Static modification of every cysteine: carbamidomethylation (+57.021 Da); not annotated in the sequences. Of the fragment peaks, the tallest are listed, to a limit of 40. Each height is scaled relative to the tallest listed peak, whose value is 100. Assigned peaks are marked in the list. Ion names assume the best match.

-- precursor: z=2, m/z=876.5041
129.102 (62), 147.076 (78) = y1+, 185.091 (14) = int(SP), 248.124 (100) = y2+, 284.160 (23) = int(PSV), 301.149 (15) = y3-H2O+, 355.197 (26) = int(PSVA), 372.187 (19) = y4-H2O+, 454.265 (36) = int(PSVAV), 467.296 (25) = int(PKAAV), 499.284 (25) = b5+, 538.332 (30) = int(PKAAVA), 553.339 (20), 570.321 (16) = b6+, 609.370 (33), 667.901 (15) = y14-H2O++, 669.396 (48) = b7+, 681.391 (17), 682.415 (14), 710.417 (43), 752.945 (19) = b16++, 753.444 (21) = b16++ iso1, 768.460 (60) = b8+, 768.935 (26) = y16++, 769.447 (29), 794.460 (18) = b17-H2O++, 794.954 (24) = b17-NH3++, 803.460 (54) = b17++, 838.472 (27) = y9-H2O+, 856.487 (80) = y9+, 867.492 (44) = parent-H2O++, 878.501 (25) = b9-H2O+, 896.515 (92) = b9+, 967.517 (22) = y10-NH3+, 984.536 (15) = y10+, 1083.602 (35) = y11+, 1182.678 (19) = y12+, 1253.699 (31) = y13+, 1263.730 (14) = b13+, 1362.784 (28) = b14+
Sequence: KSPSVAVVQPKAAVAATQ
Reliability: 0.99
Formula: C77H134N22O24
Theoretical neutral mass: 1750.9941 Da
Bonds covered: 10 of 17
Organism: Homo sapiens
Order not shown by the fragments: K1-S2, P3-V5, P10-A13

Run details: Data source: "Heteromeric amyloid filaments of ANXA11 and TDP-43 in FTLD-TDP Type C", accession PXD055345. Species sampled: Homo sapiens. Recorded for this sample: material: prefrontal cortex, sarkosyl-insoluble filament extract; clinical group: FTLD-TDP type C; extract: sarkosyl-insoluble, chymotrypsin digest; fraction: 4. Protein cleavage by chymotrypsin. Note that the data were acquired on Q Exactive Plus with HCD fragmentation.